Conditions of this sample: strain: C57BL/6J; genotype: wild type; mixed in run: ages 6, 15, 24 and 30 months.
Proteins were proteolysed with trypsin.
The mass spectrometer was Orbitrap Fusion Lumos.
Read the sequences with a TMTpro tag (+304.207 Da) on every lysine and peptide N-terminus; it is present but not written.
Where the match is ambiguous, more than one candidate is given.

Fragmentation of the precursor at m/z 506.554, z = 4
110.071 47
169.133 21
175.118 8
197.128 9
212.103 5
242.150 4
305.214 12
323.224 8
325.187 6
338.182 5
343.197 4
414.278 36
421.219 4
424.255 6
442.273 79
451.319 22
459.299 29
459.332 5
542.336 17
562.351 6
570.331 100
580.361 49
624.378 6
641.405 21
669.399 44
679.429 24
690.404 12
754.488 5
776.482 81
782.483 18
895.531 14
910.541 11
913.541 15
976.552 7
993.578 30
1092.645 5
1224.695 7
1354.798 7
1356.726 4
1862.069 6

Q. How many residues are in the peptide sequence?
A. 12 residues.

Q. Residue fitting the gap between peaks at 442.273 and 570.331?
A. The observed gap, 128.058, agrees with the residue mass of glutamine (Q), 128.059.

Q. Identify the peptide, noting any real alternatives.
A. HQVIQTVHPVEK
ID confidence: 99%

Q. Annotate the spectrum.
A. 570.331 (b2), 776.482 (y4), 442.273 (b1), 580.361 (y2), 110.071 (immonium H), 669.399 (b3), 414.278 (a1), 993.578 (b6-H2O), 679.429 (y3), 451.319 (y1), 169.133 (int. PV-CO), 641.405 (a3), 782.483 (b4), 542.336 (a2), 913.541 (y5), 895.531 (y5-H2O), 305.214 (intact tag), 910.541 (b5), 197.128 (int. PV), 1224.695 (y8-NH3), 1354.798 (y9), 325.187 (int. IQT-H2O), 562.351 (y2-H2O), 338.182 (int. TVH), 754.488 (a4), 1092.645 (b7-H2O), 242.150 (int. IQ), 343.197 (int. IQT)